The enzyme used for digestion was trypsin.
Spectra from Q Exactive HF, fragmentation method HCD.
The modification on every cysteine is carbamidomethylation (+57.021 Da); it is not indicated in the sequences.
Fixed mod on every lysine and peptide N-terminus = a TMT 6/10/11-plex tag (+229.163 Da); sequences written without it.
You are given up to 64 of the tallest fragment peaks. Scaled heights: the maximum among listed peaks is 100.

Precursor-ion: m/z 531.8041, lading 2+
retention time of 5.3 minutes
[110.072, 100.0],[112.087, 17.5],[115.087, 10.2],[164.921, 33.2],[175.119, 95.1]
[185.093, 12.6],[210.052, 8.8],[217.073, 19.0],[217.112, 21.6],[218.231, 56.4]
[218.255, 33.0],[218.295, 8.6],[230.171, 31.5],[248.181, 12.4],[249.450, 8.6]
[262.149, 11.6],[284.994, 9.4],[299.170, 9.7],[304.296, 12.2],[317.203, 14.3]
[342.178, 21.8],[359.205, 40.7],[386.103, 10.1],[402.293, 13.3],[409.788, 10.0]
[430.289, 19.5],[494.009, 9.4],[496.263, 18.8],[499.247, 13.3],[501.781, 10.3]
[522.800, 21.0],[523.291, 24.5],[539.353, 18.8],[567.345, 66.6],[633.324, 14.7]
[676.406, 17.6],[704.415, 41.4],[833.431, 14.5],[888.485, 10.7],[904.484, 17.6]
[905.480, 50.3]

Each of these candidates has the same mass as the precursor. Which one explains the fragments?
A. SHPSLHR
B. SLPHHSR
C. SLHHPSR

Result: C, SLHHPSR.

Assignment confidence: 99%
Peak assignments: 110.072 [imm. H], 112.087 [imm. R-NH3], 175.119 [y1], 185.093 [internal PS], 230.171 [intact tag], 262.149 [y2], 317.203 [b1], 342.178 [y3-NH3], 359.205 [y3], 402.293 [a2], 430.289 [b2], 496.263 [y4], 522.800 [p-H2O++], 523.291 [p-NH3++], 539.353 [a3], 567.345 [b3], 633.324 [y5], 888.485 [b6]